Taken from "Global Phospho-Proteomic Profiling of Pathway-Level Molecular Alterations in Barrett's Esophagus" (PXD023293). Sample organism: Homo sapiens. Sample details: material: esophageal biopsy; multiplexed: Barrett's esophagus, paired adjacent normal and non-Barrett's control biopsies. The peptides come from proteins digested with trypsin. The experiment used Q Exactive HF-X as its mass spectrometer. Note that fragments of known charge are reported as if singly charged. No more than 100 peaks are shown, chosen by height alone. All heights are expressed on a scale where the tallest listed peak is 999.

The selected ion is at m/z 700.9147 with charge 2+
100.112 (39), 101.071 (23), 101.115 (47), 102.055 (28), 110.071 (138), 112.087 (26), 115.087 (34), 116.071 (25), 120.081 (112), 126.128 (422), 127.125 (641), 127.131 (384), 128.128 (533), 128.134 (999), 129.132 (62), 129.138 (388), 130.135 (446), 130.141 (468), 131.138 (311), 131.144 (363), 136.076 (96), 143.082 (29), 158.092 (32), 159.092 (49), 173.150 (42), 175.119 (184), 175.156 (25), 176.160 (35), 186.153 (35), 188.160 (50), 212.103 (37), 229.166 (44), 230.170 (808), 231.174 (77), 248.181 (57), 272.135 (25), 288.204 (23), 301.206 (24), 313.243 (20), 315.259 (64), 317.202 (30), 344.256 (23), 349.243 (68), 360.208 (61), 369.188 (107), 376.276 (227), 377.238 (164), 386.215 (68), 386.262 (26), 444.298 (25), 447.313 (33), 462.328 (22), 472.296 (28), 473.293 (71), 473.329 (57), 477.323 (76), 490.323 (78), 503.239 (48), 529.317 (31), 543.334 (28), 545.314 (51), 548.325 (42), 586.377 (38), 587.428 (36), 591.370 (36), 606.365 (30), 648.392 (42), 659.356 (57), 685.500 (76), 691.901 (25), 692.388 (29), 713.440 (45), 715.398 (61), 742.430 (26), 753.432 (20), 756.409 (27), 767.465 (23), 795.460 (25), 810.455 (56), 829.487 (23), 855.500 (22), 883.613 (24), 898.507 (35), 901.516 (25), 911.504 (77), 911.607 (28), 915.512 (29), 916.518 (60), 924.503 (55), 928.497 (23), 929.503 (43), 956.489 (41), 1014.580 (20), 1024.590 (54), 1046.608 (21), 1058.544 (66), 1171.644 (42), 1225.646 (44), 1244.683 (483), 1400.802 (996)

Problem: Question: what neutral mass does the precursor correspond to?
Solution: 1399.815 Da, calculated as (m/z − 1.00728) × 2.

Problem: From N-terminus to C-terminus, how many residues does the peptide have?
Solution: Number of residues: 8.

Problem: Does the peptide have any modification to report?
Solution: Yes, report a TMT 6/10/11-plex tag on the N-terminus and a TMT 6/10/11-plex tag on K8.

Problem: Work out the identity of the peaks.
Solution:
- 376.276: y1
- 477.323: y2
- 606.365: y3
- 753.432: y4
- 810.455: y5
- 911.504: y6
- 1024.590: y7
- 377.238: b1
- 490.323: b2
- 591.370: b3
- 648.392: b4
- 795.460: b5
- 924.503: b6
- 349.243: a1
- 462.328: a2
- 767.465: a5
- 691.901: precursor-H2O(2+)
- 102.055: imm(E)
- 120.081: imm(F)
- 230.170: whole tag
- 126.128: reporter
- 127.125: reporter
- 127.131: reporter
- 128.128: reporter
- 128.134: reporter
- 129.132: reporter
- 129.138: reporter
- 130.135: reporter
- 130.141: reporter
- 131.138: reporter
- 131.144: reporter
- 231.174: whole tag 13C

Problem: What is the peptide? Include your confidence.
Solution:
#1 [+229.1629]-FLTGFETK[+229.1629]: 0.99